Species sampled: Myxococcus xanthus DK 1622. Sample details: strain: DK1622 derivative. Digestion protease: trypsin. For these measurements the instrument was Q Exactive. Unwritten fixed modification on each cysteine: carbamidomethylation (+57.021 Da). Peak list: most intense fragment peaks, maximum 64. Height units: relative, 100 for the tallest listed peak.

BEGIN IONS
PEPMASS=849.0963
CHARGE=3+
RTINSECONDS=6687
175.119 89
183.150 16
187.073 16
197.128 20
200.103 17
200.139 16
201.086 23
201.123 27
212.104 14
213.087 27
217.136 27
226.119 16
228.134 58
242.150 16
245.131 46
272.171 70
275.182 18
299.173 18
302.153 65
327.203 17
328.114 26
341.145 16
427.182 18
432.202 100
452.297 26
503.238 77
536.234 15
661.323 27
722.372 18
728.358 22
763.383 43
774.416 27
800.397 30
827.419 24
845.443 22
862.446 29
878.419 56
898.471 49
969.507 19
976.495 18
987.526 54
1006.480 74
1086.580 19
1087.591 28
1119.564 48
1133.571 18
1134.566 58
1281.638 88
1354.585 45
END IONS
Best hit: VAQAESLGAAVASAEALQDFIACPR (90%)
Formula: C109H177N31O37S; Matched intensity: 40%; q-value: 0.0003; Precursor neutral mass: 2544.267 Da; Residues the ladder does not order: V1-Q3, A4-A9, V11-A16, F20-I21
Fragment matches: 175.119: y1, 200.103: internal-GAA, 242.150: internal-LGA, 272.171: y2, 299.173: b3, 432.202: y3, 503.238: y4, 763.383: y6, 827.419: b9, 878.419: y7, 898.471: b10, 1006.480: y8, 1119.564: y9